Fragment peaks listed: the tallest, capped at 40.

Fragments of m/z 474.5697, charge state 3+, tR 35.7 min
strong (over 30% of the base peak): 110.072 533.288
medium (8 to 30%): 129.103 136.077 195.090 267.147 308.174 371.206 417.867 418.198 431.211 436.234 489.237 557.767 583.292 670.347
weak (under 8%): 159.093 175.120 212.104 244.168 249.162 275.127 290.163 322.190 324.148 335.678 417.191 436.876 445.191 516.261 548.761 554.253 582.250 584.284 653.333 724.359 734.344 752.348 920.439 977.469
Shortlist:
* LGHHGSYHPNFR (confidence 99%)
Elemental formula: C64H88N22O16
Calculated monoisotopic mass: 1420.6749 Da
Precursor error: +8.7 ppm
Matched intensity: 80%
Backbone bonds with an ion: 10 of 11
Protein: Arylsulfatase G (ARSG, Q96EG1)
Order not shown by the fragments: S6-Y7
What each peak is:
110.072  Imm-H
136.077  Imm-Y
175.120  y1
195.090  int. GH
212.104  int. PN
267.147  y4++
275.127  int. HH
290.163  b3-H2O
308.174  b3
322.190  y2
335.678  y5++
417.867  y10+++
418.198  y10+++ M+1
436.234  y3
436.876  y11+++
489.237  y8++
516.261  y4-NH3
533.288  y4
548.761  y9-H2O++
557.767  y9++
670.347  y5
724.359  a7
734.344  b7-H2O
752.348  b7
920.439  y7
977.469  y8

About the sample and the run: Sample organism: Homo sapiens. Fragmentation mode: HCD.